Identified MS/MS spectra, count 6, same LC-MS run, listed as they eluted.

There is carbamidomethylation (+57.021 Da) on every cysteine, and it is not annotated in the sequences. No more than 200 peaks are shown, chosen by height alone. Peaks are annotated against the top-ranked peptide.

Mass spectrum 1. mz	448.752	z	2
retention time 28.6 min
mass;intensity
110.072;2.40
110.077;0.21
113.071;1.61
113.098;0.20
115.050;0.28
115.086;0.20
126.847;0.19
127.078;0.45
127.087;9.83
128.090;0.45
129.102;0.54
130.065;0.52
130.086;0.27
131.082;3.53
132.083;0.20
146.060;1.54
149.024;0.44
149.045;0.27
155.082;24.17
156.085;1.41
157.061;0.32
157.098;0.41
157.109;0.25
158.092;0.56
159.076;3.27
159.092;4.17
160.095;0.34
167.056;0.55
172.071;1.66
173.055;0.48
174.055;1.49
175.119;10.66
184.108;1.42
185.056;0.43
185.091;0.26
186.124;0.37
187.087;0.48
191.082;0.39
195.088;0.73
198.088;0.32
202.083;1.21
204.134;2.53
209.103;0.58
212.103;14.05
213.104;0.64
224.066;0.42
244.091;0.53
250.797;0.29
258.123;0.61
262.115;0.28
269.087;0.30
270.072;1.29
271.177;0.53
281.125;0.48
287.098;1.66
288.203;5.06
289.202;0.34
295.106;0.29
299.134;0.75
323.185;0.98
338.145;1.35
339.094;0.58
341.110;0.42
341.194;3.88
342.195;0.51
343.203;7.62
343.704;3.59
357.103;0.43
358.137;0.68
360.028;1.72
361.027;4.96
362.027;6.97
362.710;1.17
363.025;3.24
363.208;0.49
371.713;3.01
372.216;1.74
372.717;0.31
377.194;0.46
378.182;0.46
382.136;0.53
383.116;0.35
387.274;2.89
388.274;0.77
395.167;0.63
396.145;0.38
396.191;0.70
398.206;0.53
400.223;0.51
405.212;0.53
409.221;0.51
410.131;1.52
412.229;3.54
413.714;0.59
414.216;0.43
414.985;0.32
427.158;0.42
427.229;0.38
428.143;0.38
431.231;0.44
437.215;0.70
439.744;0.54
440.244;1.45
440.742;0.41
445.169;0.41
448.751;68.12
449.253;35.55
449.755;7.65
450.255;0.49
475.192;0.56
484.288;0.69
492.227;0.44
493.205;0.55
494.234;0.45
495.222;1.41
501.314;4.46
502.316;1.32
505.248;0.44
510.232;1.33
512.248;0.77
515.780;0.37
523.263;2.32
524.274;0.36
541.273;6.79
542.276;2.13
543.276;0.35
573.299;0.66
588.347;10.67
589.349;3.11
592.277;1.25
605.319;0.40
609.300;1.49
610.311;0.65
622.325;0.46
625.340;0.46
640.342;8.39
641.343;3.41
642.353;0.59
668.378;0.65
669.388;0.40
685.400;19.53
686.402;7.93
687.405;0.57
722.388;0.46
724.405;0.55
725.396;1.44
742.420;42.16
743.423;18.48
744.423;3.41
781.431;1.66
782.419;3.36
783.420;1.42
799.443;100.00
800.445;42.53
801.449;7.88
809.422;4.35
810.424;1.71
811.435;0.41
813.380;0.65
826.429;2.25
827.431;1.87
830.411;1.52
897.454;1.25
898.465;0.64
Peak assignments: y1 +R at 175.12; y2 +L at 288.20; y3 +V at 387.27; y4 +N at 501.31; y5 +S at 588.35; y6 +P at 685.40; y6²⁺ at 343.20; y7 +G at 742.42; y7²⁺ at 371.71; y8 +G at 799.44; y8²⁺ at 400.22; b2 +PG at 155.08; b3 +G at 212.10; b5 +PS at 396.19; b6 +N at 510.23; b7 +V at 609.30; b8 +L at 722.39; y1-H2O at 157.11; y1-NH3 at 158.09; y2-NH3 at 271.18; y4-NH3 at 484.29; y6-NH3 at 668.38; y7-H2O at 724.41; y7-NH3 at 725.40; y7-H2O²⁺ at 362.71; y8-H2O at 781.43; y8-NH3 at 782.42; b5-H2O at 378.18; b6-NH3 at 493.21; b7-NH3 at 592.28; a2 at 127.09; a3 at 184.11; p-H2O²⁺ at 439.74; p²⁺ at 448.75; int GG at 115.05; int PS-CO at 157.10; int PS at 185.09; int SN at 202.08; int PSN-H2O at 281.13; int PSN at 299.13; int PSNV at 398.21; a2 isotope at 128.09; b2 isotope at 156.09; b3 isotope at 213.10; y6²⁺ isotope at 343.70; y7-H2O²⁺ isotope at 363.21; y7²⁺ isotope at 372.22; y7²⁺ 2nd isotope at 372.72; y3 isotope at 388.27; p²⁺ isotope at 449.25; p²⁺ 2nd isotope at 449.76; p²⁺ 3rd isotope at 450.26; y4 isotope at 502.32; y5 isotope at 589.35; y6 isotope at 686.40; y6 2nd isotope at 687.41; y7 isotope at 743.42; y7 2nd isotope at 744.42; y8-NH3 isotope at 783.42; y8 isotope at 800.45; y8 2nd isotope at 801.45
Interpretation: PGGPSNVLR
Chance of being right: 0.99
Mods: none; Protein's organism: Homo sapiens; Precursor neutral mass: 895.489 Da; Residues the ladder does not order: none

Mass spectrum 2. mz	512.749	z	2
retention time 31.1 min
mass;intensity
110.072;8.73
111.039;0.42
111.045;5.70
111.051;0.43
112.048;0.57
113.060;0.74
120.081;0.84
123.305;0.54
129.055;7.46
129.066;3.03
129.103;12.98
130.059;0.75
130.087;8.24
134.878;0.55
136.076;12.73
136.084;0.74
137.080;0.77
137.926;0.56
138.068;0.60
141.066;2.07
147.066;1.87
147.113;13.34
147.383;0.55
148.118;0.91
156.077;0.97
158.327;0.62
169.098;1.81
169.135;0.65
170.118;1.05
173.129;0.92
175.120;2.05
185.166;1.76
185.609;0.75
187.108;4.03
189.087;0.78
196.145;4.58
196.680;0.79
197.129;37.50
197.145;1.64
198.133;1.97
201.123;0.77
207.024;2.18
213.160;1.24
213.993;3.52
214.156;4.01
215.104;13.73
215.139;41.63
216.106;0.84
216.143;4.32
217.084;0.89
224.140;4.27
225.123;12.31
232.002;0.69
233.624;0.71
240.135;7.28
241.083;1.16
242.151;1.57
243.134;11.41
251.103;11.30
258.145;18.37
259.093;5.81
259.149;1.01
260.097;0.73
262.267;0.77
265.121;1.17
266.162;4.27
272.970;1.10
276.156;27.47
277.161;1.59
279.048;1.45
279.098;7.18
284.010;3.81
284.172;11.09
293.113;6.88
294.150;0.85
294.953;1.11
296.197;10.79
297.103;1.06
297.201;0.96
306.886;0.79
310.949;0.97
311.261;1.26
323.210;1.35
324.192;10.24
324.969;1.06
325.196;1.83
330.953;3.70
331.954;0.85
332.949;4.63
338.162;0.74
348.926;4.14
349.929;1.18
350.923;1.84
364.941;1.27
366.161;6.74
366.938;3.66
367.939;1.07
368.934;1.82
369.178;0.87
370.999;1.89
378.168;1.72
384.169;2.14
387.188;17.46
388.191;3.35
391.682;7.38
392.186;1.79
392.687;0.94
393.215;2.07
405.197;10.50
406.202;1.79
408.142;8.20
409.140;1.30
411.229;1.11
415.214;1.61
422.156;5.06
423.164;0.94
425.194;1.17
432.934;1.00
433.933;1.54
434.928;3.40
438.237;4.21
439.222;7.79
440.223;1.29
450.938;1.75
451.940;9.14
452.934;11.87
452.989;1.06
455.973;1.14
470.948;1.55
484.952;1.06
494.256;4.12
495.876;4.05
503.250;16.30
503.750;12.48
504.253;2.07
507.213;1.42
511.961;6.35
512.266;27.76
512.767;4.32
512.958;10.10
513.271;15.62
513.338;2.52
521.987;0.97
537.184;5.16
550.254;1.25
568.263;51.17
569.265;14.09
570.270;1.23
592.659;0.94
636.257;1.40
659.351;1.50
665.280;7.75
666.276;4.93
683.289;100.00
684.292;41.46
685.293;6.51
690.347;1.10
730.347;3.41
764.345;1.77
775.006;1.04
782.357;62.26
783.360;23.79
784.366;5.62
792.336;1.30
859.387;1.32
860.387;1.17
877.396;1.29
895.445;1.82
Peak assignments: y1 +K at 147.11; y2 +E at 276.16; y3 +E at 405.20; y4 +Y at 568.26; y5 +D at 683.29; y6 +V at 782.36; y6²⁺ at 391.68; y7 +L at 895.45; b2 +QL at 242.15; b7 at 877.40; y1-H2O at 129.10; y1-NH3 at 130.09; y2-H2O at 258.15; y3-H2O at 387.19; y4-H2O at 550.25; y5-H2O at 665.28; y6-H2O at 764.35; b2-H2O at 224.14; b2-NH3 at 225.12; b3-H2O at 323.21; b3-NH3 at 324.19; b4-H2O at 438.24; b4-NH3 at 439.22; b6-H2O at 730.35; b7-H2O at 859.39; a2 at 214.16; p-H2O²⁺ at 503.25; int LV-CO at 185.17; int VD-CO at 187.11; int LV at 213.16; int VD at 215.10; int EE-H2O at 241.08; int DY-CO at 251.10; int EE at 259.09; int YE-CO at 265.12; int DY at 279.10; int YE at 293.11; int VDY at 378.17; int DYE at 408.14; int YEE at 422.16; int VDYE at 507.21; int DYEE at 537.18; Y immonium at 136.08; Y immonium isotope at 137.08; y1 isotope at 148.12; int VD isotope at 216.11; y2-H2O isotope at 259.15; int EE isotope at 260.10; y2 isotope at 277.16; b3-NH3 isotope at 325.20; y3-H2O isotope at 388.19; y6²⁺ isotope at 392.19; y6²⁺ 2nd isotope at 392.69; y3 isotope at 406.20; b4-NH3 isotope at 440.22; p-H2O²⁺ isotope at 503.75; p-H2O²⁺ 2nd isotope at 504.25; y4 isotope at 569.27; y4 2nd isotope at 570.27; y5 isotope at 684.29; y5 2nd isotope at 685.29; y6 isotope at 783.36; y6 2nd isotope at 784.37; b7-H2O isotope at 860.39
Interpretation: QLVDYEEK isolated at M+1
Chance of being right: 0.90
Mods: none; Protein's organism: Homo sapiens; Precursor neutral mass: 1023.483 Da (M+1 peak); Residues the ladder does not order: none

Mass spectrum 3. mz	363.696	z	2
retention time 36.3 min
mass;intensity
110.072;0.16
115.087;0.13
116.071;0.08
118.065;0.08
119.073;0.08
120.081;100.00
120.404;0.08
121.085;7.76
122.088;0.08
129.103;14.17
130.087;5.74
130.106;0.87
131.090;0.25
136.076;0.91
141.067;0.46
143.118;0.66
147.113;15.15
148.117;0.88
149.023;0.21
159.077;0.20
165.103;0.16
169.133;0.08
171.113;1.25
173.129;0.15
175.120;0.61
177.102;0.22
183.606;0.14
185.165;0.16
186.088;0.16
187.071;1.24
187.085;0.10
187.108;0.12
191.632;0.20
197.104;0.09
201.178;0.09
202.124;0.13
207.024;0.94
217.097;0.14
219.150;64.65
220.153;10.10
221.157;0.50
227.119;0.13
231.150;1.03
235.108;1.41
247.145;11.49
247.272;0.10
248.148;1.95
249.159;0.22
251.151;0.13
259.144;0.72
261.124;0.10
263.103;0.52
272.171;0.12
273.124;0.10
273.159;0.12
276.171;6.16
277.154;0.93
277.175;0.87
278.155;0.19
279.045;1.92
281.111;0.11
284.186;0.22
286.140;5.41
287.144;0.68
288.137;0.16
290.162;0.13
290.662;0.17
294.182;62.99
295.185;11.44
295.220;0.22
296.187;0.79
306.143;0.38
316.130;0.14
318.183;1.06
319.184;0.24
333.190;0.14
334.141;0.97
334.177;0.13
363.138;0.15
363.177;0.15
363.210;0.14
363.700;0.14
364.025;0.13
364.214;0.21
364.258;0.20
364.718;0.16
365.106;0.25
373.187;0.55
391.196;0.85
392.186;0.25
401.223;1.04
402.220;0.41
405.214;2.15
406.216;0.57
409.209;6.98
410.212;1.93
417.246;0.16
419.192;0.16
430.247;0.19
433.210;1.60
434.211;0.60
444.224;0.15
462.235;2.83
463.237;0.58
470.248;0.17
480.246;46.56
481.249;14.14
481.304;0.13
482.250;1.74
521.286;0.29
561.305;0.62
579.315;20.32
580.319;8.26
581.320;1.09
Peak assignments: y1 +K at 147.11; y2 +F at 294.18; y3 +D at 409.21; y4 +A at 480.25; y5 +V at 579.32; y5²⁺ at 290.16; b2 +FV at 247.15; b3 +A at 318.18; b4 +D at 433.21; y1-H2O at 129.10; y1-NH3 at 130.09; y2-H2O at 276.17; y2-NH3 at 277.15; y3-H2O at 391.20; y3-NH3 at 392.19; y4-H2O at 462.24; y5-H2O at 561.31; a2 at 219.15; a4 at 405.21; int VA-CO at 143.12; int AD-CO at 159.08; int VA at 171.11; int AD at 187.07; int DF-CO at 235.11; int DF at 263.10; int VAD at 286.14; int ADF at 334.14; F immonium at 120.08; F immonium isotope at 121.09; F immonium 2nd isotope at 122.09; y1-H2O isotope at 130.11; y1-NH3 isotope at 131.09; y1 isotope at 148.12; a2 isotope at 220.15; a2 2nd isotope at 221.16; b2 isotope at 248.15; y2-H2O isotope at 277.18; y2-NH3 isotope at 278.16; int VAD isotope at 287.14; y2 isotope at 295.19; y2 2nd isotope at 296.19; b3 isotope at 319.18; a4 isotope at 406.22; y3 isotope at 410.21; b4 isotope at 434.21; y4-H2O isotope at 463.24; y4 isotope at 481.25; y4 2nd isotope at 482.25; y5 isotope at 580.32; y5 2nd isotope at 581.32
Interpretation: FVADFK
Chance of being right: 0.99
Mods: none; Protein's organism: Homo sapiens; Precursor neutral mass: 725.377 Da; Residues the ladder does not order: none

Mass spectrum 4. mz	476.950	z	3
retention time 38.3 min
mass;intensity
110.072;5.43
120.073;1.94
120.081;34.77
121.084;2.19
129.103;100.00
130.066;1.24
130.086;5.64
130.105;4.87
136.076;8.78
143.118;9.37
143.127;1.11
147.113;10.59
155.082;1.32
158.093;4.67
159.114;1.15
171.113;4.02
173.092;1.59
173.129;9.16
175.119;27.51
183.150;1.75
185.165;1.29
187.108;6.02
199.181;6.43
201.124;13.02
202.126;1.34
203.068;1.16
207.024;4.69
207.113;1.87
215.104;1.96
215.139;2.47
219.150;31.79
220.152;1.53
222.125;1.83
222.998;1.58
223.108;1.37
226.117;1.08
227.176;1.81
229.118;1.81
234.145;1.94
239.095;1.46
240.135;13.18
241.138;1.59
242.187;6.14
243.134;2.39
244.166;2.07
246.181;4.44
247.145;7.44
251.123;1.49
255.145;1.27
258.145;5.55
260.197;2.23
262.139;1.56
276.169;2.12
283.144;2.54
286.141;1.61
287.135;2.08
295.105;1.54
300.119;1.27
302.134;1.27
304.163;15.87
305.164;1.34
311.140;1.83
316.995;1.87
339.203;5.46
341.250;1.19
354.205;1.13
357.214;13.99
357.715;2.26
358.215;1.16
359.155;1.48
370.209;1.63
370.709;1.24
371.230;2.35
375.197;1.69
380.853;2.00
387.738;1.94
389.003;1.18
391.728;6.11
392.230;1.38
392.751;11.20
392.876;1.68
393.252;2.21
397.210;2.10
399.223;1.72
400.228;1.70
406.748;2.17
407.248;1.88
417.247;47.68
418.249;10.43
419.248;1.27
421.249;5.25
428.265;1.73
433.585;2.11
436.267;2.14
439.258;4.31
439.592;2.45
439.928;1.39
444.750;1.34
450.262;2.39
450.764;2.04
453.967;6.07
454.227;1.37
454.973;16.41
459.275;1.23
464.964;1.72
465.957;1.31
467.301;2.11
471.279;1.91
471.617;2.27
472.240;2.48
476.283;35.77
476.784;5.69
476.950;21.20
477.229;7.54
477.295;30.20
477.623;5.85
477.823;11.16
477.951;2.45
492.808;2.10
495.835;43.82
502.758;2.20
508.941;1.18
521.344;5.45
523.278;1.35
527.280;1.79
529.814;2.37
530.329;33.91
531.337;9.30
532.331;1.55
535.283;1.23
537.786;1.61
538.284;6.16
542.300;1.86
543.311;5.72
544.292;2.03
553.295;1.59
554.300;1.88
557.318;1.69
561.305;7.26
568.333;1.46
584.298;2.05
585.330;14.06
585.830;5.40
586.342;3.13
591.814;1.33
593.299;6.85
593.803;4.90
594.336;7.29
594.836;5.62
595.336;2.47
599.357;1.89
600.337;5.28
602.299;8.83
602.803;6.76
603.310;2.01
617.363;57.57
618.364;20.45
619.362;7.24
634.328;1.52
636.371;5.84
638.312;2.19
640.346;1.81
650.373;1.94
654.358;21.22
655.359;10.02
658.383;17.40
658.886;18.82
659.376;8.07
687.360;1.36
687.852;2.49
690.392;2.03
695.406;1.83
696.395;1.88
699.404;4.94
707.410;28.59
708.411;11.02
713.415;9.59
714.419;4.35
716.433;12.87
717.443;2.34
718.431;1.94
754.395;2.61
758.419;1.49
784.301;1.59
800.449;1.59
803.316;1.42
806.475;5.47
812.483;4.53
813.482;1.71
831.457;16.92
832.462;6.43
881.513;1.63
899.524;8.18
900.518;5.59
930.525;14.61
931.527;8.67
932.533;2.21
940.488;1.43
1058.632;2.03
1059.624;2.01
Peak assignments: y1 +R at 175.12; y2 +E at 304.16; y3 +I at 417.25; y4 +L at 530.33; y5 +S at 617.36; y6 +V at 716.43; y7 +D at 831.46; y8 +V at 930.53; y9 +K at 1058.63; y9²⁺ at 529.81; y10²⁺ +E at 594.34; y11²⁺ +K at 658.38; y11³⁺ at 439.26; b2 +LK at 242.19; b3 +E at 371.23; b6 +KVD at 713.42; b6²⁺ at 357.21; b7 +V at 812.48; b7²⁺ at 406.75; b8 +S at 899.52; b8²⁺ at 450.26; y1-NH3 at 158.09; y2-NH3 at 287.14; y5-H2O at 599.36; y5-NH3 at 600.34; y6-NH3 at 699.40; y10-H2O²⁺ at 585.33; b3-NH3 at 354.21; b6-H2O at 695.41; b6-NH3 at 696.40; b8-H2O at 881.51; p-NH3³⁺ at 471.28; p³⁺ at 476.95; int DVS at 302.13; int EKVD at 472.24; y2 isotope at 305.16; b6²⁺ isotope at 357.72; b6²⁺ 2nd isotope at 358.22; b7²⁺ isotope at 407.25; y3 isotope at 418.25; y11³⁺ isotope at 439.59; y11³⁺ 2nd isotope at 439.93; b8²⁺ isotope at 450.76; p-NH3³⁺ isotope at 471.62; y4 isotope at 531.34; y10-H2O²⁺ isotope at 585.83; y10²⁺ isotope at 594.84; y10²⁺ 2nd isotope at 595.34; y5 isotope at 618.36; y5 2nd isotope at 619.36; y11²⁺ isotope at 658.89; b6 isotope at 714.42; b7 isotope at 813.48; y7 isotope at 832.46; y8 isotope at 931.53; y8 2nd isotope at 932.53
Interpretation: LKEKVDVSLIER
Chance of being right: 0.90
Mods: none; Protein's organism: Homo sapiens; Precursor neutral mass: 1427.828 Da; Residues the ladder does not order: none

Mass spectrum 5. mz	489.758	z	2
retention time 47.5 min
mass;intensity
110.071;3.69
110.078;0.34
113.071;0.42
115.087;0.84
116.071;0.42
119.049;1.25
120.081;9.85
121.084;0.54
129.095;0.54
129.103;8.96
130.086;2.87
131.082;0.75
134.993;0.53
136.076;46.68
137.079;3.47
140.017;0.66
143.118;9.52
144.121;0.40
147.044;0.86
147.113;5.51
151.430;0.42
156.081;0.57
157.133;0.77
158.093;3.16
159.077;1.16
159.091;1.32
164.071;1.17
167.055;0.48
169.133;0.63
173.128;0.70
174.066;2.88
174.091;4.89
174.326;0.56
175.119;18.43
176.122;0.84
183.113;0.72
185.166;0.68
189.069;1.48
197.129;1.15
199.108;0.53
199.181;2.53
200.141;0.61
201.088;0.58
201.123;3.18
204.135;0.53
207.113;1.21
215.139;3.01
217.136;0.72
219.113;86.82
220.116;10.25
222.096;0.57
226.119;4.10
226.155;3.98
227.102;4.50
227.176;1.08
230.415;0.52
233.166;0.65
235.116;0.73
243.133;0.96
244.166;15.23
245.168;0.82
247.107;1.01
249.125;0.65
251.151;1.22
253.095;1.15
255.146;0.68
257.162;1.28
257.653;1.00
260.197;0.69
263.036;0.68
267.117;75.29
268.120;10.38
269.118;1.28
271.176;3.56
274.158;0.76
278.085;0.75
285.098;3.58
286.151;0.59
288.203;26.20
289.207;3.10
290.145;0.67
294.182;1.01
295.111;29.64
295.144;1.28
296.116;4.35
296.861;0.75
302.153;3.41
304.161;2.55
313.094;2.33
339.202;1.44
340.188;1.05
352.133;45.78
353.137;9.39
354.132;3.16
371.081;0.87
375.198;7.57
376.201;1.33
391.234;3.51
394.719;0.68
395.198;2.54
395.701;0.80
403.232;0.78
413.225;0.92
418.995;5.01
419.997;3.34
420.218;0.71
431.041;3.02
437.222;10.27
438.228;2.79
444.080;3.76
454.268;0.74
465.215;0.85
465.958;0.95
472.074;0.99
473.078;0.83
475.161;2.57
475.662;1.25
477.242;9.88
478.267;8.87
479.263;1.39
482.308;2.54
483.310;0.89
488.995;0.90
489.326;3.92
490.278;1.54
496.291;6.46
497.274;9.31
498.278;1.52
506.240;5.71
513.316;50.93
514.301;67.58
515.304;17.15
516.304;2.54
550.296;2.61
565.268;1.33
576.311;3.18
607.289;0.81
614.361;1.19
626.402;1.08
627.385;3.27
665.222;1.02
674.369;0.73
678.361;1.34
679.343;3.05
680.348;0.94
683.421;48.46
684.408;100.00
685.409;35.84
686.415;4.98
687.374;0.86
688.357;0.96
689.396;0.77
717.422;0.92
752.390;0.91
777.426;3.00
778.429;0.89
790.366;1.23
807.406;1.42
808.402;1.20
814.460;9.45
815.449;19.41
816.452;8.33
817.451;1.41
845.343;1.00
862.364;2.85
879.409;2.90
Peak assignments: y1 +R at 175.12; y2 +I at 288.20; y4 +PQ[Deamidated] at 514.30; y4²⁺ at 257.65; y5 +I at 627.39; y6 +G at 684.41; y7 +M at 815.45; b2 +YM at 295.11; b3 +G at 352.13; b4 +I at 465.22; y1-NH3 at 158.09; y2-NH3 at 271.18; y4-H2O at 496.29; y4-NH3 at 497.27; a2 at 267.12; a4 at 437.22; int MG at 189.07; int PQ[Deamidated]-CO at 199.11; int Q[Deamidated]I-CO at 215.14; int PQ[Deamidated] at 227.10; int Q[Deamidated]I at 243.13; int MGI at 302.15; int IPQ[Deamidated] at 340.19; Y immonium at 136.08; Y immonium isotope at 137.08; y1 isotope at 176.12; a2 isotope at 268.12; y2 isotope at 289.21; b2 isotope at 296.12; b3 isotope at 353.14; a4 isotope at 438.23; y4-NH3 isotope at 498.28; y4 isotope at 515.30; y4 2nd isotope at 516.30; y6 isotope at 685.41; y6 2nd isotope at 686.42; y7 isotope at 816.45; y7 2nd isotope at 817.45
Interpretation: YMGIPQ[Deamidated]IR
Chance of being right: 0.99
Mods: deamidation on Q6; Protein's organism: Homo sapiens; Precursor neutral mass: 977.501 Da; Residues the ladder does not order: P5-Q6

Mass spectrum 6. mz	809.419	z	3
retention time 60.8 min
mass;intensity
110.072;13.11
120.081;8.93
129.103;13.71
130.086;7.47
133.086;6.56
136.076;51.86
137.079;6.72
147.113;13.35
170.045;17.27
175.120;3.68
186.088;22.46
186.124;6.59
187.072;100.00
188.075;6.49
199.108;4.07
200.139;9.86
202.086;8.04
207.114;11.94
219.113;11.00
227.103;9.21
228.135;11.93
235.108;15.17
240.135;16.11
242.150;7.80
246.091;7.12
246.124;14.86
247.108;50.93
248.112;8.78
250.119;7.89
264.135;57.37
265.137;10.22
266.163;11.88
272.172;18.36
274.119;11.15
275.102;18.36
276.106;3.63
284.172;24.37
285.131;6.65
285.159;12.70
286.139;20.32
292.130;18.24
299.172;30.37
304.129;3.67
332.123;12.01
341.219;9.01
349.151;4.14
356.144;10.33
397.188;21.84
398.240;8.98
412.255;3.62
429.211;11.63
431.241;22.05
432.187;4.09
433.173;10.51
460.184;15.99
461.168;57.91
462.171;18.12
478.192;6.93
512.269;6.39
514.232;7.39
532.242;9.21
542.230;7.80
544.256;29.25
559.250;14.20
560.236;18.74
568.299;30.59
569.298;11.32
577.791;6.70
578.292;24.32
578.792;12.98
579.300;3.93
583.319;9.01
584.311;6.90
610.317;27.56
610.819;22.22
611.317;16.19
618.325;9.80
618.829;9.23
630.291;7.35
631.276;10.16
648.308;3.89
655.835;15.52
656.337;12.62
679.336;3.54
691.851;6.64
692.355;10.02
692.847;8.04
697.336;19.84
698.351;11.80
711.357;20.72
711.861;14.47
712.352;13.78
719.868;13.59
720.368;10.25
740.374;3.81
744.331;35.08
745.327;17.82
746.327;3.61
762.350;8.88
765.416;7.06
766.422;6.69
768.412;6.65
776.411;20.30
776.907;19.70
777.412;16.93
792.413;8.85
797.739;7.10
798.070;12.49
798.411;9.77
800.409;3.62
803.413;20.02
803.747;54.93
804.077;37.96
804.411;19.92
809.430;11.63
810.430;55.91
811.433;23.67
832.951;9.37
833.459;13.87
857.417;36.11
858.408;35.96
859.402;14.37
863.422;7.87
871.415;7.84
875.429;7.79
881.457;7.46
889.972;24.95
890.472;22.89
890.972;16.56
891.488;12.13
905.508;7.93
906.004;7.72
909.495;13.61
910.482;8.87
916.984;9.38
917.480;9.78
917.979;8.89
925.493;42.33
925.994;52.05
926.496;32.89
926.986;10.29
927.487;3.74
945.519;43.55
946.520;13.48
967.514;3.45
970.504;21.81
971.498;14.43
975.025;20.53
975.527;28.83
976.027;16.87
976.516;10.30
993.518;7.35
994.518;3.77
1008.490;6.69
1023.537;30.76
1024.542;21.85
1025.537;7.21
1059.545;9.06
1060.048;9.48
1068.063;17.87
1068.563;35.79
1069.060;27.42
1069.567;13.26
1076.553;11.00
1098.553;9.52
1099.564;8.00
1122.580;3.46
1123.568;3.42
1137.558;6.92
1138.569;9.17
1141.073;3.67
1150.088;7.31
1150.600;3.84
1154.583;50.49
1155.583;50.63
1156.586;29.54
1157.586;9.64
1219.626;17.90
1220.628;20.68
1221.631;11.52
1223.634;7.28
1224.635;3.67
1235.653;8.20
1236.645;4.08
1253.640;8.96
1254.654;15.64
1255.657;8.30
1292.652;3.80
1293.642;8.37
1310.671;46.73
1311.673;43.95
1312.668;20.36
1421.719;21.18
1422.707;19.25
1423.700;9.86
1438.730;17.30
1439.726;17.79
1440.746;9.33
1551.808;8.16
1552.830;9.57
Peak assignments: y1 +K at 147.11; y2 +H at 284.17; y3 +F at 431.24; y4 +H at 568.30; y5 +E at 697.34; y7 +VL at 909.50; y8 +N at 1023.54; y8²⁺ at 512.27; y9 +M at 1154.58; y9²⁺ at 577.79; y10 +V at 1253.64; y11 +G at 1310.67; y11²⁺ at 655.84; y12 +Q at 1438.73; y12²⁺ at 719.87; y13 +L at 1551.81; y13²⁺ at 776.41; y14²⁺ +L at 832.95; y15²⁺ +N at 889.97; y16²⁺ +A at 925.49; y17²⁺ +V at 975.03; y19²⁺ +GE at 1068.06; b2 +QY at 292.13; b3 +G at 349.15; b4 +E at 478.19; b7 +VAN at 762.35; b8 +L at 875.43; y1-H2O at 129.10; y1-NH3 at 130.09; y2-H2O at 266.16; y5-H2O at 679.34; y6-H2O at 792.41; y7-H2O at 891.49; y9-NH3 at 1137.56; y10-H2O²⁺ at 618.33; y11-H2O at 1292.65; y11-NH3 at 1293.64; y12-NH3²⁺ at 711.36; y15-NH3²⁺ at 881.46; y16-NH3²⁺ at 916.98; y19-NH3²⁺ at 1059.55; y20-NH3²⁺ at 1141.07; b2-H2O at 274.12; b2-NH3 at 275.10; b3-NH3 at 332.12; b4-H2O at 460.18; b4-NH3 at 461.17; b5-H2O at 559.25; b5-NH3 at 560.24; b6-H2O at 630.29; b6-NH3 at 631.28; b7-H2O at 744.33; b8-H2O at 857.42; b8-NH3 at 858.41; b9-H2O at 970.50; b10-H2O at 1098.55; b11-H2O at 1155.58; b12-H2O at 1254.65; a2 at 264.14; p-H2O³⁺ at 803.41; p-NH3³⁺ at 803.75; int AN at 186.09; int GE at 187.07; int NL-CO at 200.14; int NL at 228.14; int LQ at 242.15; int MN at 246.09; int GEV at 286.14; int ANL at 299.17; int NLL at 341.22; int VANL at 398.24; int ANLL at 412.26; H immonium at 110.07; F immonium at 120.08; Y immonium at 136.08; Y immonium isotope at 137.08; int GE isotope at 188.08; a2 isotope at 265.14; b2-NH3 isotope at 276.11; b4-NH3 isotope at 462.17; y4 isotope at 569.30; y10-H2O²⁺ isotope at 618.83; y11²⁺ isotope at 656.34; y12-NH3²⁺ isotope at 711.86; y12²⁺ isotope at 720.37; y13²⁺ isotope at 776.91; y13²⁺ 2nd isotope at 777.41; p-NH3³⁺ isotope at 804.08; p-NH3³⁺ 2nd isotope at 804.41; y14²⁺ isotope at 833.46; y15²⁺ isotope at 890.47; y15²⁺ 2nd isotope at 890.97; y16-NH3²⁺ isotope at 917.48; y16-NH3²⁺ 2nd isotope at 917.98; y16²⁺ isotope at 925.99; y16²⁺ 2nd isotope at 926.50; y17²⁺ isotope at 975.53; y17²⁺ 2nd isotope at 976.03; y8 isotope at 1024.54; y8 2nd isotope at 1025.54; y19-NH3²⁺ isotope at 1060.05; y19²⁺ isotope at 1068.56; y19²⁺ 2nd isotope at 1069.06; y19²⁺ 3rd isotope at 1069.57; b10-H2O isotope at 1099.56; y9-NH3 isotope at 1138.57; b11-H2O isotope at 1156.59; b11-H2O 2nd isotope at 1157.59; b12-H2O isotope at 1255.66; y11 isotope at 1311.67; y11 2nd isotope at 1312.67; y12 isotope at 1439.73
Interpretation: QYGEVANLLQGVMNVLEHFHK
Chance of being right: 0.99
Mods: none; Protein's organism: Homo sapiens; Precursor neutral mass: 2425.235 Da; Residues the ladder does not order: Q1-Y2, V15-L16

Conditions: The biological source of the sample is Homo sapiens. Proteolytic enzyme: trypsin. The technique used to fragment the peptides was HCD.